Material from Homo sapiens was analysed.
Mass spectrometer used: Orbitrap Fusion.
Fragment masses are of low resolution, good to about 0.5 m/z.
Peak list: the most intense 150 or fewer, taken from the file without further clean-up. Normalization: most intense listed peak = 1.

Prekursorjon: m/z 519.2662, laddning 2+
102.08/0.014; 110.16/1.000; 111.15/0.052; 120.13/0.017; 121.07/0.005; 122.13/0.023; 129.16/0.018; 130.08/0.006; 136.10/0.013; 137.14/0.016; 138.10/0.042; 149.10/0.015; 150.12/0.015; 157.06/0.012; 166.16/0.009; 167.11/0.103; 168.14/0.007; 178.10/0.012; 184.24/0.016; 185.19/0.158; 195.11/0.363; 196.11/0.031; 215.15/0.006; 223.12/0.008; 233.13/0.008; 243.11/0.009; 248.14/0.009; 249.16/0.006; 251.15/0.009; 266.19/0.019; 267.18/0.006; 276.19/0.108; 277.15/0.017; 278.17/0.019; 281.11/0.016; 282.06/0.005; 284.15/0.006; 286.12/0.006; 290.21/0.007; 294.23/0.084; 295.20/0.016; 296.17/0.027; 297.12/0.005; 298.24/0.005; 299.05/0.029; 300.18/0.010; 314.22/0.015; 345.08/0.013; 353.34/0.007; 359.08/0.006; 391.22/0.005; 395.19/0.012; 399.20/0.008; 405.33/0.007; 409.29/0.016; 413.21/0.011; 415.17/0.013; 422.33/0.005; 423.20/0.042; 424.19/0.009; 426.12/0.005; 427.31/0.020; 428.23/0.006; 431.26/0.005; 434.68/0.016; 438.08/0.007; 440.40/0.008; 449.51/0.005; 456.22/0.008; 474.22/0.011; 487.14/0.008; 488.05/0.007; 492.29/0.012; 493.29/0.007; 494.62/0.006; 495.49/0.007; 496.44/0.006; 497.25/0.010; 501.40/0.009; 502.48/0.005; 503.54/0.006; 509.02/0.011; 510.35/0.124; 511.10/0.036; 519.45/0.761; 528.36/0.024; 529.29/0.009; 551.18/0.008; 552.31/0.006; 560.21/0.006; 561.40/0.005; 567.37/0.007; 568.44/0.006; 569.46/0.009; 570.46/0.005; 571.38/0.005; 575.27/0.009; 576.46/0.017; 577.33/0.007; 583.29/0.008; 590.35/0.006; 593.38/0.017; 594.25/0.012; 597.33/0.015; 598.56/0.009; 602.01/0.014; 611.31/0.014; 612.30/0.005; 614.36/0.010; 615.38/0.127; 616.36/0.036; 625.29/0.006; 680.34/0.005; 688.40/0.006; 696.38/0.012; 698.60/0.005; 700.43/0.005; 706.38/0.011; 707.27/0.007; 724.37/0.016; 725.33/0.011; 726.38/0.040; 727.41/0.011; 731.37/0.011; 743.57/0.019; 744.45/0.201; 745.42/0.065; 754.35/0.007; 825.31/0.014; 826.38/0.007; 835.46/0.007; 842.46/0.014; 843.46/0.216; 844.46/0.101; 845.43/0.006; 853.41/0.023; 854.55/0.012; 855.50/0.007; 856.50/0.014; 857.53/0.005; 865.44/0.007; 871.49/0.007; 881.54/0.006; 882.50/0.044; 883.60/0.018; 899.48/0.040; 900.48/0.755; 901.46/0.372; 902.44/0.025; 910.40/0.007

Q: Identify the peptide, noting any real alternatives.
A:
* HGVESTLER[+10.0083]: very strong, 99%

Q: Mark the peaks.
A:
185.19 → y1
528.36 → y4
615.38 → y5
744.45 → y6
843.46 → y7
900.48 → y8
195.11 → b2
294.23 → b3
423.20 → b4
853.41 → b8
296.17 → y2-H2O
726.38 → y6-H2O
882.50 → y8-H2O
276.19 → b3-H2O
167.11 → a2 or y1-H2O
424.19 → b4 M+1
529.29 → y4 M+1
616.36 → y5 M+1
727.41 → y6-H2O M+1
745.42 → y6 M+1
844.46 → y7 M+1
854.55 → b8 M+1
883.60 → y8-H2O M+1
901.46 → y8 M+1

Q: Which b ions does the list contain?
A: b2, b3, b4 and b8.